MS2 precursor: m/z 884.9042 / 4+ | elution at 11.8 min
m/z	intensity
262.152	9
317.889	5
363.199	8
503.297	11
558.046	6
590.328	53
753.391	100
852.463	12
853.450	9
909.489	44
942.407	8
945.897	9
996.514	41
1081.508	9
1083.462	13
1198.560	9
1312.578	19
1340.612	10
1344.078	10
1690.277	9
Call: GGLYGGPSYCGAPTSQRNDYFSDFSGVYSQISR
Certainty: fairly confident, 90%
Elemental formula: C155H222N42O52S
Bonds covered: 8 of 32
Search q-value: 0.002
Observed mass: 3535.588 Da
Order not shown by the fragments: G1-A12, P13-F24, Q30-I31, S32-R33
Explained peaks: 262.152 is y2 +SR, 503.297 is y4 +QI, 590.328 is y5 +S, 753.391 is y6 +Y, 852.463 is y7 +V, 909.489 is y8 +G, 996.514 is y9 +S, 1083.462 is b12

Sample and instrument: Protease for the digest: trypsin. Peptides were fragmented with HCD and the spectra were recorded on Q Exactive.